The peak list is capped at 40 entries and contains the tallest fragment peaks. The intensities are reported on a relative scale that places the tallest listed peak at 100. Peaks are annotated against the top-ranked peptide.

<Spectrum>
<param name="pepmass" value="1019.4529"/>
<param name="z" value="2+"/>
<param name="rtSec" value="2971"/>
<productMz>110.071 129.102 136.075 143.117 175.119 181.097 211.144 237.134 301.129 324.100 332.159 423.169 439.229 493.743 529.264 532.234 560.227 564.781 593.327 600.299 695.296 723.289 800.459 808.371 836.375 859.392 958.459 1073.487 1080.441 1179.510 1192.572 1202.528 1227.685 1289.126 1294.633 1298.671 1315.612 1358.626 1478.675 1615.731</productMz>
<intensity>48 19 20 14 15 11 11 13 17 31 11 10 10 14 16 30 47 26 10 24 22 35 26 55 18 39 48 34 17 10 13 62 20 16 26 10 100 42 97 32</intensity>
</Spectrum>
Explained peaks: [(175.119, "y1 +R"), (439.229, "y3 +YT"), (859.392, "y7"), (958.459, "y8 +V"), (1073.487, "y9 +D"), (1202.528, "y10 +E"), (1315.612, "y11 +L"), (1478.675, "y12 +Y"), (1615.731, "y13 +H"), (808.371, "y13++"), (324.100, "b2 +YC[Carbamidomethyl]"), (423.169, "b3 +V"), (560.227, "b4 +H"), (723.289, "b5 +Y"), (836.375, "b6 +L"), (1080.441, "b8 +ED"), (1179.510, "b9 +V"), (532.234, "a4"), (695.296, "a5"), (237.134, "int. VH"), (301.129, "int. HY"), (110.071, "imm(H)"), (136.075, "imm(Y)")]
Candidates, best first:
1. YC[Carbamidomethyl]VHYLEDVGSFEYTR | confident, 99%
Modifications: carbamidomethylation on C2; Elemental formula: C92H128N22O29S; Theoretical neutral mass: 2036.8938 Da; Mass error: -1.3 ppm; Intensity explained: 72%; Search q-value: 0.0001; Protein's organism: Homo sapiens; Observed mass: 2036.891 Da

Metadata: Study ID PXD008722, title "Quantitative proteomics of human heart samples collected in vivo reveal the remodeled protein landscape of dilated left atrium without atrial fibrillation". Organism(s): Homo sapiens. Sample conditions: material: right atrium biopsy; clinical group: mitral valve regurgitation; fraction: 3. Proteins were proteolysed with trypsin. Tandem mass spectra were obtained on Q Exactive by means of HCD fragmentation.